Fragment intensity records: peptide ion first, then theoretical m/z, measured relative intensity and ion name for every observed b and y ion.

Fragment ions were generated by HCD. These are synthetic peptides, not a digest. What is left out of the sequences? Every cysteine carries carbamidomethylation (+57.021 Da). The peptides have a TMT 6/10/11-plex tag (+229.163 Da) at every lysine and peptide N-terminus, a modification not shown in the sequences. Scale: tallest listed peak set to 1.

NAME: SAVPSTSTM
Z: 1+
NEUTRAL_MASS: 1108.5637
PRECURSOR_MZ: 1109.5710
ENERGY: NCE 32
Product m/z	Height	annotation
251.106	0.02	y2
317.202	0.09	b1
388.239	0.71	b2
439.186	0.01	y4
487.308	1.00	b3
584.361	0.02	b4
623.271	0.16	y6
671.393	0.08	b5
722.339	0.02	y7
772.440	0.06	b6
859.472	0.07	b7
960.520	0.03	b8
//

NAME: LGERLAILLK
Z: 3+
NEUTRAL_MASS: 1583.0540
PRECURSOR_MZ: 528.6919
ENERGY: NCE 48
Product m/z	Height	annotation
343.213	0.45	b4 2+
343.254	0.29	b1
376.276	1.00	y1
399.755	0.08	b5 2+
400.276	0.25	b2
435.274	0.24	b6 2+
489.360	0.76	y2
491.816	0.23	b7 2+
528.379	0.05	y7 2+
529.318	0.34	b3
548.358	0.18	b8 2+
602.444	0.47	y3
604.900	0.05	b9 2+
621.411	0.05	y9 2+
685.419	0.04	b4
715.528	0.17	y4
786.565	0.12	y5
798.503	0.03	b5
869.541	0.03	b6
899.649	0.05	y6
982.625	0.06	b7
1095.709	0.04	b8
//

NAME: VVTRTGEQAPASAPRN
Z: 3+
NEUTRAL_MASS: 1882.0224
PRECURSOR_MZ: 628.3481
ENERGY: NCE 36
Product m/z	Height	annotation
133.061	0.04	y1
308.164	0.02	y6 2+
329.239	0.20	b1
343.232	0.14	b4 2+
356.690	0.32	y7 2+
386.215	0.20	y3
392.209	0.02	y8 2+
393.755	0.04	b5 2+
422.266	0.03	b6 2+
428.307	0.15	b2
457.252	0.09	y4
486.787	0.42	b7 2+
529.355	0.07	b3
544.284	0.19	y5
550.817	0.34	b8 2+
586.335	0.52	b9 2+
615.321	0.21	y6
634.862	0.10	b10 2+
670.380	0.28	b11 2+
677.845	0.03	y13 2+
712.374	1.00	y7
713.896	0.67	b12 2+
728.369	0.06	y14 2+
749.415	0.55	b13 2+
777.903	0.29	y15 2+
783.411	0.27	y8
911.469	0.17	y9
1040.512	0.02	y10
1097.533	0.05	y11
1171.663	0.03	b9
1198.581	0.04	y12
//

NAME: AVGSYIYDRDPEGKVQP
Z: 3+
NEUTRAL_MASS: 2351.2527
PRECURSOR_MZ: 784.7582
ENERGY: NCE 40
Product m/z	Height	annotation
116.071	0.11	y1
301.207	1.00	b1
400.276	0.42	b2
457.297	0.26	b3
492.290	0.11	y7 2+
544.329	0.58	b4
627.854	0.53	y9 2+
685.351	0.84	b10 2+
707.393	0.89	b5
757.477	0.32	y5
798.399	0.21	b12 2+
820.477	0.58	b6
886.520	0.21	y6
983.540	0.58	b7
1026.534	0.16	y16 2+
1098.567	0.68	b8
//

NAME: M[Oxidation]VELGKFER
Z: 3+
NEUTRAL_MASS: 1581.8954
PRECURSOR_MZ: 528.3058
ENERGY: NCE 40
Product m/z	Height	annotation
175.119	1.00	y1
226.119	0.02	y3 2+
304.162	0.05	y2
377.206	0.07	b1
404.748	0.03	y4 2+
433.258	0.09	y5 2+
451.230	0.06	y3
476.274	0.08	b2
489.800	0.46	y6 2+
554.322	0.15	y7 2+
566.844	0.08	b6 2+
603.856	0.38	y8 2+
605.317	0.08	b3
640.378	0.02	b7 2+
704.899	0.03	b8 2+
808.488	0.01	y4
865.509	0.09	y5
978.593	0.06	y6
1107.636	0.07	y7
//